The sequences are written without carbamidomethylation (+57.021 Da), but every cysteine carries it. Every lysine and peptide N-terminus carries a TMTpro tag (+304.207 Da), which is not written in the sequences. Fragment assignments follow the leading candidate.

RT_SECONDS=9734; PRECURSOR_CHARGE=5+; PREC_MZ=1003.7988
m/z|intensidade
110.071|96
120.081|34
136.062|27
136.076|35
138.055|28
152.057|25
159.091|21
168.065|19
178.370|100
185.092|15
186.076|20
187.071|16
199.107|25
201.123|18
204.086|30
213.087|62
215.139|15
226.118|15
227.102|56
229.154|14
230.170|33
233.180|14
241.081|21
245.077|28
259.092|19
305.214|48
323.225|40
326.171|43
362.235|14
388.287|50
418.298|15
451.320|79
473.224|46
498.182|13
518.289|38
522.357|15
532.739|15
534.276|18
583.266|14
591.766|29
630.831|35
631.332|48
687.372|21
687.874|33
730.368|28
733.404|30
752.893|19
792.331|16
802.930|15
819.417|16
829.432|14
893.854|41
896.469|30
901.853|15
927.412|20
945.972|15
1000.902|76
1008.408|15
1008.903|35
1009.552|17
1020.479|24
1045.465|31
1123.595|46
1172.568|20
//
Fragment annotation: 110.071 = imm. H, 1000.902 = b15²⁺, 305.214 = whole tag, 473.224 = y4, 893.854 = b13²⁺, 120.081 = imm. F, 1045.465 = b6, 591.766 = b7²⁺
Assignment: FSEMMDHMGGDEDVDLPEVDGADDDS(ph)QDS(ph)DDEKM(ox)PDLE, about even, 40%; or FSEMMDHM(ox)GGDEDVDLPEVDGADDDS(ph)QDS(ph)DDEKMPDLE, less likely, 15%; or anything else, about even, 45%
The peaks do not settle the modification site.
Precursor neutral mass: 5013.958 Da

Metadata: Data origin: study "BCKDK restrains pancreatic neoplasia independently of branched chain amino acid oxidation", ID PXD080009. This sample is of Mus musculus origin. Experimental condition: material: pancreas tissue; extract: phosphopeptide enrichment (Fe-NTA). The protease here was trypsin. Measured on Orbitrap Fusion Lumos (HCD).